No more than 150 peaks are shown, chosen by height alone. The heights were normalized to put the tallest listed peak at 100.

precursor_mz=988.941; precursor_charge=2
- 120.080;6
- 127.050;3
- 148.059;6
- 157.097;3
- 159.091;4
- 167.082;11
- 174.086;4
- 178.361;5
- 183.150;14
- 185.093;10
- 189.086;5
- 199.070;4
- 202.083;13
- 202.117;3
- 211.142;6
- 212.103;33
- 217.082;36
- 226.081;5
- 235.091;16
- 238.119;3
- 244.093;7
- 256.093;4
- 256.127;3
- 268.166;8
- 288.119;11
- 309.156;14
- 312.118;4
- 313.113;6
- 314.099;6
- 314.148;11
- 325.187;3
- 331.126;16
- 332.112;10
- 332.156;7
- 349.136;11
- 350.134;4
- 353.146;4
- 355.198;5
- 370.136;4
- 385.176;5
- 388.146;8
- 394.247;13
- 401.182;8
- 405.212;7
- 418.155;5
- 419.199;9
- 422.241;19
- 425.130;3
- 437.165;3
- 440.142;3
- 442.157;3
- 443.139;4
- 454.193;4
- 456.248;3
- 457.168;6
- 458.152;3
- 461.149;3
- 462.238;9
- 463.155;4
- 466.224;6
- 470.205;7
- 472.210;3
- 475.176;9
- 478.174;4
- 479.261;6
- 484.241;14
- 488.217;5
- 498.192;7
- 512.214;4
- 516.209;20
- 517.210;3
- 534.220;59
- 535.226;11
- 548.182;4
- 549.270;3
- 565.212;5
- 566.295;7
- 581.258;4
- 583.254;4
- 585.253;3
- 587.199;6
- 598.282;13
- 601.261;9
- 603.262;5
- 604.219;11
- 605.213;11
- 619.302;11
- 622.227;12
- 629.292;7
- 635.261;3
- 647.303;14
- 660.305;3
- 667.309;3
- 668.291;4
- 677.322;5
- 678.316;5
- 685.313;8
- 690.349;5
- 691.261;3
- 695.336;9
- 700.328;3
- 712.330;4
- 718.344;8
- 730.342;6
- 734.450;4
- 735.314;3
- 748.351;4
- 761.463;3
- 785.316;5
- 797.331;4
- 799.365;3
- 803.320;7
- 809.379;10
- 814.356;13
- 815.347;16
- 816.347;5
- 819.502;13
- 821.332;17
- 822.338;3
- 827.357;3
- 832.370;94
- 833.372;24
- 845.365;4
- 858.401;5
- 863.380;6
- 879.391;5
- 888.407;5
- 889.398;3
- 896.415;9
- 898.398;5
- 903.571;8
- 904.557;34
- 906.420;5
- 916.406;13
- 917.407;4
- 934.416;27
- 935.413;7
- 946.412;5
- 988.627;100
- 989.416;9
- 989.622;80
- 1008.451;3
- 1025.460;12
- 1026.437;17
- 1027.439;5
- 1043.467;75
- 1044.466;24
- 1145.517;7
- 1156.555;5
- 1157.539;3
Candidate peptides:
1. TDAPSFSDIPNPIGSENSE	secure, 99%
Modifications: none | Formula: C83H125N21O35 | Monoisotopic mass: 1975.8647 Da | Matched intensity: 58% | Residues the ladder does not order: T1-D2, F6-D8
Marked peaks:
imm. F 120.080
y1 148.059
int. PS-CO 157.097
int. PS-H2O 167.082
int. NS-CO 174.086
int. IP-CO 183.150
int. PS 185.093
a2 189.086
b2-H2O 199.070
int. NS 202.083
int. IP 211.142
int. PN 212.103
b2 217.082
int. EN-H2O 226.081
y2 235.091
int. APS-H2O 238.119
int. EN 244.093
int. APS 256.127
int. PIG 268.166
b3 288.119
int. PNP 309.156
int. IPN 325.187
y3-H2O 331.126
y3-NH3 332.112
y3 349.136
int. FSD 350.134
int. PIGS 355.198
b4 385.176
int. GSEN 388.146
int. SENS 418.155
int. IPNP 422.241
int. SFSD 437.165
b5-H2O 454.193
y4-NH3 461.149
b5 472.210
y4 478.174
int. PNPIG 479.261
int. PIGSE 484.241
int. PSFSD 534.220
int. PSFSD M+1 535.226
y5-NH3 548.182
y5 565.212
int. PNPIGS 566.295
int. PIGSEN 598.282
b6-H2O 601.261
y6-H2O 604.219
y6 622.227
int. PSFSDI 647.303
y7 735.314
b8-H2O 803.320
y8-H2O 814.356
y8-NH3 815.347
y8-NH3 M+1 816.347
b8 821.332
b8 M+1 822.338
y8 832.370
y8 M+1 833.372
a9 906.420
b9-H2O 916.406
b9-H2O M+1 917.407
b9 934.416
b9 M+1 935.413
y9 946.412
y10-H2O 1025.460
y10-NH3 1026.437
y10-NH3 M+1 1027.439
y10 1043.467
y10 M+1 1044.466
b11 1145.517
y11 1156.555

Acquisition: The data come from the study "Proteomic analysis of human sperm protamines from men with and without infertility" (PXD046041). Sample from Homo sapiens. Sample conditions: material: sperm; extract: acid-extracted protamines, gel bands of protamine 1 and 2. For digestion, chymotrypsin was used. Mass spectrometer: Orbitrap Fusion Lumos.